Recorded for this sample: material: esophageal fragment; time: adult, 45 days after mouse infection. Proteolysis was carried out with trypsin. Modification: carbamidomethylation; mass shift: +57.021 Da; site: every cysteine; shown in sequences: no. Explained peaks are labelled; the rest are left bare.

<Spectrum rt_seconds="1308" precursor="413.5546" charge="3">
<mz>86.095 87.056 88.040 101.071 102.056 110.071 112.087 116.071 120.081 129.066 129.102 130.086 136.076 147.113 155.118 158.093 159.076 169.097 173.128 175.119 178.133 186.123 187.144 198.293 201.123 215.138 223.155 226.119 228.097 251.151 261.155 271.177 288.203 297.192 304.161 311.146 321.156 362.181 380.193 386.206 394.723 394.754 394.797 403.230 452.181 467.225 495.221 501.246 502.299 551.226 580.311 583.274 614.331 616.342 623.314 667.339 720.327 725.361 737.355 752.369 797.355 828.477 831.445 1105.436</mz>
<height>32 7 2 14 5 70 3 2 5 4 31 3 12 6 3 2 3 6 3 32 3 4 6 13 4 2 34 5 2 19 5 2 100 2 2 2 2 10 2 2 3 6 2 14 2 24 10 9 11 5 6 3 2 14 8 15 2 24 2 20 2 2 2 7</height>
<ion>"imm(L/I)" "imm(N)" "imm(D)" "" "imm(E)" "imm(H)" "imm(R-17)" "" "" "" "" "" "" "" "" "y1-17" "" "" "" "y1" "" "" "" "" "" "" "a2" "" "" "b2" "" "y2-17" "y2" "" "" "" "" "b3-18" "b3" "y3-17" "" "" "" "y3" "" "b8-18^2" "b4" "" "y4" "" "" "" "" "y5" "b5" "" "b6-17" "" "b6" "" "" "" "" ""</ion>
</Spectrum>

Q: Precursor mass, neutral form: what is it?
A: 1237.642 Da, found by subtracting 1.00728 from the m/z and multiplying the difference by 3.

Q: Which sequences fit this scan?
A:
1) HIEDKNVDIR [almost certain, 99%]

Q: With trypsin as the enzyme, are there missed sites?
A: The count is 1, after K5.

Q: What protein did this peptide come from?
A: Secreted protein (A0A5K4F4B1), residues 74 to 83.

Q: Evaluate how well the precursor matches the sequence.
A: The computed m/z is 413.5544; the error is therefore +0.4 ppm.

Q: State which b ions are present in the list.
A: b2, b3, b4, b5 and b6.